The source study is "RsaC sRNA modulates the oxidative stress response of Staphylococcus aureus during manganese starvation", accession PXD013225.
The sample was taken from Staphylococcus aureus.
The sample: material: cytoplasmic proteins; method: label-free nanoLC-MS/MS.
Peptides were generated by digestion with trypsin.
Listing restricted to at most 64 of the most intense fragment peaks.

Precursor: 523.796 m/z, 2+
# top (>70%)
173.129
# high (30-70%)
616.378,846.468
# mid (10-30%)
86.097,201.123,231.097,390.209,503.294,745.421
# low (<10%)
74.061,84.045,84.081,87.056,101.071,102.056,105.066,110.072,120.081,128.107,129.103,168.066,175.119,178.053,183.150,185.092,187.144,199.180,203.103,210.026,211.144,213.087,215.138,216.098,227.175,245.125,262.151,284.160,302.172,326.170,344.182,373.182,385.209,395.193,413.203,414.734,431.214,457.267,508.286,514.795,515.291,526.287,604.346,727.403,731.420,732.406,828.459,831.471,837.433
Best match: SITELLQSR (0.99)
Modified residues: none
Molecular formula: C44H79N13O16
Cleavages seen: 7 of 8
Protein match: Hypoxanthine-guanine phosphoribosyltransferase (hpt, P65827)
Species: Staphylococcus aureus
Measured neutral mass: 1045.577 Da
Residues whose order the peaks leave open: S1-I2
Fragment matches: 74.06 Imm-T | 84.05 Imm-E-18 | 86.10 Imm-L/I | 101.07 Imm-Q | 102.06 Imm-E | 173.13 a(2) | 175.12 y(1) | 187.14 int. IT-28 | 199.18 int. LL-28 | 201.12 b(2) | 203.10 int. TE-28 | 213.09 int. TE-18 | 215.14 int. IT | 216.10 int. QS | 227.18 int. LL | 231.10 int. TE | 245.13 y(2)-17 | 262.15 y(2) | 284.16 b(3)-18 | 302.17 b(3) | 326.17 int. ITE-18 | 344.18 int. ITE | 373.18 y(3)-17 | 390.21 y(3) | 413.20 b(4)-18 | 414.73 y(7)-18(2+) | 431.21 b(4) | 457.27 int. ITEL | 503.29 y(4) | 514.80 parent-18(2+) | 526.29 b(5)-18 | 616.38 y(5) | 745.42 y(6) | 828.46 y(7)-18 | 846.47 y(7)